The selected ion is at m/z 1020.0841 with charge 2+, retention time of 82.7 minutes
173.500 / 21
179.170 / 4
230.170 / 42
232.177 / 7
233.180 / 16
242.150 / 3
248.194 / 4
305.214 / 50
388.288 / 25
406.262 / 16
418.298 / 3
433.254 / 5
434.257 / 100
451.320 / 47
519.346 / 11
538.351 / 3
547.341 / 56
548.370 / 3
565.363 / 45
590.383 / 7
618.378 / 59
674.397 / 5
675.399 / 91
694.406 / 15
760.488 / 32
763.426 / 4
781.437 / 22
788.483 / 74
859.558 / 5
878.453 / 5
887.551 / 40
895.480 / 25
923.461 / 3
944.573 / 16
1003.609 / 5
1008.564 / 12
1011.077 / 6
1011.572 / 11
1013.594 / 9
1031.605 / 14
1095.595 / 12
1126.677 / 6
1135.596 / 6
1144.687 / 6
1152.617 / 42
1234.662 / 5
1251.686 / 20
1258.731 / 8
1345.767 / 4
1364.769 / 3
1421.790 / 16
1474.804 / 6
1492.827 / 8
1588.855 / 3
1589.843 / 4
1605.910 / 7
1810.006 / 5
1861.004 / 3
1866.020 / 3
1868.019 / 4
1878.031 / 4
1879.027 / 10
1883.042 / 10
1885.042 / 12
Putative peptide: [TMTpro]-ELAGIVGSLNSENK[TMTpro]
How sure: 0.99
Matched intensity: 83%
Cleavages seen: 13 of 13
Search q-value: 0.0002
Stretches of unproven order: none
Ion assignments: internal LAG (242.150), whole tag (305.214), a1 (406.262), b1 (434.257), y1 (451.320), a2 (519.346), b2 (547.341), y2 (565.363), a3 (590.383), b3 (618.378), b4 (675.399), y3 (694.406), a5 (760.488), y4-H2O (763.426), y4 (781.437), b5 (788.483), a6 (859.558), y5-NH3 (878.453), b6 (887.551), y5 (895.480), b7 (944.573), a8 (1003.609), y6 (1008.564), precursor-H2O^2 (1011.077), precursor-NH3^2 (1011.572), b8-H2O (1013.594), b8 (1031.605), y7 (1095.595), b9-H2O (1126.677), y8-NH3 (1135.596), b9 (1144.687), y8 (1152.617), y9-NH3 (1234.662), y9 (1251.686), b10 (1258.731), b11 (1345.767), y10 (1364.769), y11 (1421.790), b12 (1474.804), y12 (1492.827), b13 (1588.855), y13 (1605.910)

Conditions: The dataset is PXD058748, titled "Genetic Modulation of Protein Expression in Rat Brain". Species of origin: Rattus norvegicus. Sample details: material: whole brain. Digestion of the proteins employed trypsin. The measurements used Orbitrap Fusion as the mass spectrometer and HCD for fragmentation.